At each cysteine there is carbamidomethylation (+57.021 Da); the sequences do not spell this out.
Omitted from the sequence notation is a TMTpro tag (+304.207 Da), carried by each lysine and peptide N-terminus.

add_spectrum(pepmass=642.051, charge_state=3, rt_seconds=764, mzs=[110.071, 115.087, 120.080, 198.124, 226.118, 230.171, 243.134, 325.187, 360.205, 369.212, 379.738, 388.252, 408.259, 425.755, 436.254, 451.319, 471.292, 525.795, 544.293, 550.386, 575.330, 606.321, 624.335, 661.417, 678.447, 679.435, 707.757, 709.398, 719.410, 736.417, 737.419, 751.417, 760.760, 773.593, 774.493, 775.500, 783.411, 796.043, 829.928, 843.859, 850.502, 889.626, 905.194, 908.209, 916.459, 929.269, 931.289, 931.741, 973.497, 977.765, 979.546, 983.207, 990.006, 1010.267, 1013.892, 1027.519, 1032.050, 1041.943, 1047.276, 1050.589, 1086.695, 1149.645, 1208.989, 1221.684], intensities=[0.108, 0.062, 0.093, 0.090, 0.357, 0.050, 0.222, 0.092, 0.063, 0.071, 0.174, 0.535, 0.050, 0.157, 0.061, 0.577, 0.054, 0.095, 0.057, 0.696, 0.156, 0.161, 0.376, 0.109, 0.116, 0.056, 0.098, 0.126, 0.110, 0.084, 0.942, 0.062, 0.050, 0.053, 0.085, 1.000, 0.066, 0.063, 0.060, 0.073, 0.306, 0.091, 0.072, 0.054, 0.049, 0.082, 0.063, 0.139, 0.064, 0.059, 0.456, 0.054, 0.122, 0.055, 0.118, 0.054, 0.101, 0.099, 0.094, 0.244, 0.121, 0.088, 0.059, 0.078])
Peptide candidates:
- MTSILEAVPQVK: 0.99
Formula: C74[13C]14H152N16[15N]4O24S
Theoretical neutral mass: 1923.1360 Da
Matched intensity: 66%
Cleavages seen: 10 of 11
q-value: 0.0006
Source protein: GMP reductase 1 (GMPR, P36959)
Protein positions: 113-124
Taxon: Homo sapiens
Measured neutral mass: 1923.131 Da
Order not shown by the fragments: T2-S3
Ions assigned:
  198.124 internal PQ-CO
  226.118 internal PQ
  243.134 internal LE
  325.187 internal VPQ
  379.738 y4-NH3²⁺
  388.252 y4²⁺
  408.259 a1
  436.254 b1
  451.319 y1
  550.386 y2
  606.321 b3-H2O
  624.335 b3
  661.417 y3-NH3
  678.447 y3
  719.410 b4-H2O
  737.419 b4
  775.500 y4
  850.502 b5
  979.546 b6
  1050.589 b7
  1149.645 b8

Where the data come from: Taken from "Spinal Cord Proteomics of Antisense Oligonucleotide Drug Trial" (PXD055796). Species: Homo sapiens. Conditions of this sample: run type: fraction series; material: spinal cord tissue; extract: high-pH reversed-phase peptide fraction; fraction: 25. Digestion: trypsin. Fragment spectra were generated by HCD and measured on Orbitrap Astral.